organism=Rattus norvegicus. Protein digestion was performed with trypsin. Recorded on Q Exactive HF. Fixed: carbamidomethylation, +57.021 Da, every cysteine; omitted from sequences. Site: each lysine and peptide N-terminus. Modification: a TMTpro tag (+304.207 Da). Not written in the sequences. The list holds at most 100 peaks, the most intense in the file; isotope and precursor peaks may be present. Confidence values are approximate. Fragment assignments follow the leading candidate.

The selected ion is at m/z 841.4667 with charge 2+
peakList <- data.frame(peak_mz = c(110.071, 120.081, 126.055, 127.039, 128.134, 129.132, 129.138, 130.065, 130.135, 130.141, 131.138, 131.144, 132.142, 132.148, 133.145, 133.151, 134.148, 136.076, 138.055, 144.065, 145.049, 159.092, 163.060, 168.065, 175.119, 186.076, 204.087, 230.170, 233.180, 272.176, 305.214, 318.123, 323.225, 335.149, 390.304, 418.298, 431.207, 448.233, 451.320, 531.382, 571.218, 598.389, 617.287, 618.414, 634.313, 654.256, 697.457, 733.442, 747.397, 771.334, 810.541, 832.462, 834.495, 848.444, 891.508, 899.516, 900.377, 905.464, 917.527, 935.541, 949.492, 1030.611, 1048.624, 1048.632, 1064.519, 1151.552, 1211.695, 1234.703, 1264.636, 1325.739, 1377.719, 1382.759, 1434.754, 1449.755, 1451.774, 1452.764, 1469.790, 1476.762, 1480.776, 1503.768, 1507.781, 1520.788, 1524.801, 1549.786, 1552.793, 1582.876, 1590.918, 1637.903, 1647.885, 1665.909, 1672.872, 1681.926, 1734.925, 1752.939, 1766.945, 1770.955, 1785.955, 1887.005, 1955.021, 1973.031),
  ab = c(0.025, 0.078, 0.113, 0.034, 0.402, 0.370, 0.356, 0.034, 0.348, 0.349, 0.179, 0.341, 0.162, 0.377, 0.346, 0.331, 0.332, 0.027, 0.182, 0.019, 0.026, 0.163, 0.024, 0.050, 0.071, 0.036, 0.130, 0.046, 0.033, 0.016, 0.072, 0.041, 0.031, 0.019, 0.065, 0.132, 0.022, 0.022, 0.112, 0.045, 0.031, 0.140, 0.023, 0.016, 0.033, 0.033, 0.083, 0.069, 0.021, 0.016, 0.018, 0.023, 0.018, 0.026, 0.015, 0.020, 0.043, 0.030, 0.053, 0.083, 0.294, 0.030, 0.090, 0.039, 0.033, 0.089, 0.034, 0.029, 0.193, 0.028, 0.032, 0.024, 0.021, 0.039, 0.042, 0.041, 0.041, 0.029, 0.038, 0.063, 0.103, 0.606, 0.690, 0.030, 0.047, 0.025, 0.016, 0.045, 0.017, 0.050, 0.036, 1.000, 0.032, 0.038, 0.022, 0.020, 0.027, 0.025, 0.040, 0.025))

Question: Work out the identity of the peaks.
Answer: 175.119 [y1], 335.149 [y2], 448.233 [y3], 634.313 [y4], 747.397 [y5], 848.444 [y6], 949.492 [y7], 1064.519 [y8], 1151.552 [y9], 1264.636 [y10], 418.298 [b1], 531.382 [b2], 618.414 [b3], 733.442 [b4], 834.495 [b5], 935.541 [b6], 1048.624 [b7], 1234.703 [b8], 318.123 [y2-NH3], 431.207 [y3-NH3], 617.287 [y4-NH3], 917.527 [b6-H2O], 1030.611 [b7-H2O], 390.304 [a1], 832.462 [p-H2O²⁺], 1681.926 [p], 159.092 [W immonium], 305.214 [cleaved tag], 128.134 [tag reporter], 129.132 [tag reporter], 129.138 [tag reporter], 130.135 [tag reporter], 130.141 [tag reporter], 131.138 [tag reporter], 131.144 [tag reporter], 132.142 [tag reporter], 132.148 [tag reporter], 133.145 [tag reporter], 133.151 [tag reporter], 134.148 [tag reporter]

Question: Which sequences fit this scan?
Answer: {"ILSDTTLWLCR": 0.99}